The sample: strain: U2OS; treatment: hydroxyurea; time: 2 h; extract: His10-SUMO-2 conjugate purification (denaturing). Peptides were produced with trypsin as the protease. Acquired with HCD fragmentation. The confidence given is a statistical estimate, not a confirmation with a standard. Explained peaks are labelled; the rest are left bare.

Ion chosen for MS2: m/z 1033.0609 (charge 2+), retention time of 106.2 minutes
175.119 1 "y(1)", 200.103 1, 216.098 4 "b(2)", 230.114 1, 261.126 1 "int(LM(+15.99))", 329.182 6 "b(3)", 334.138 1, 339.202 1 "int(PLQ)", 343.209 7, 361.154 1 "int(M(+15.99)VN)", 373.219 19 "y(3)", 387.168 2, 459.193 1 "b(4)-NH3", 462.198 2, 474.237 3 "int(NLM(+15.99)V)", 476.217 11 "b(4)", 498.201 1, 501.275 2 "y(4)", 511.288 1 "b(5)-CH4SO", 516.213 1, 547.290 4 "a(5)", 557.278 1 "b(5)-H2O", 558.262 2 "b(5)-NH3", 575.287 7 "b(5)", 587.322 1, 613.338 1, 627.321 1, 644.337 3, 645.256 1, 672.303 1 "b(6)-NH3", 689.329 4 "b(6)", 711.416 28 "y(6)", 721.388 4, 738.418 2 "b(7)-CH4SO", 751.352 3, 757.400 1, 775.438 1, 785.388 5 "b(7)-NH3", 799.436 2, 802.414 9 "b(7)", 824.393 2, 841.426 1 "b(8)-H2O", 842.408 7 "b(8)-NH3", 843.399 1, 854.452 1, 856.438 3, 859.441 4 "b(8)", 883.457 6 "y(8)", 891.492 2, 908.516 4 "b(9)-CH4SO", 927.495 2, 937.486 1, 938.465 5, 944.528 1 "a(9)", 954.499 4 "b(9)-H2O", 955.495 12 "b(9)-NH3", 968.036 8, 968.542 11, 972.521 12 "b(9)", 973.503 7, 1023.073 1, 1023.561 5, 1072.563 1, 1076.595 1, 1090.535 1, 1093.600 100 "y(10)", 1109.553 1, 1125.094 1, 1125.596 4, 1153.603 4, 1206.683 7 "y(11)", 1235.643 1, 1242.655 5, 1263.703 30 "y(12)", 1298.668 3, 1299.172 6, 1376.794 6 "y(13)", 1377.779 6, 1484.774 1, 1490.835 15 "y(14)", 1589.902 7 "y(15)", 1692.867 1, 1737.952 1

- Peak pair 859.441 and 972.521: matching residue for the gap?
  gap=113.080; residue=leucine or isoleucine (L/I); residue mass=113.084

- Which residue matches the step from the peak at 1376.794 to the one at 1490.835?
  The residue matching the gap of 114.041 is asparagine (N), residue mass 114.043.

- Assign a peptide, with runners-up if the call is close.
  TNLM(+15.99)VNLGIPLGDPLQPTR
Estimated probability: 99%
Other candidates: none in contention

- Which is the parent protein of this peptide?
  Centromere protein C (CENPC, Q03188), residues 808 to 826.

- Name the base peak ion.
  The signal at m/z 1093.600 is annotated y(10): the last 10 residues (PLGDPLQPTR), charge 1+.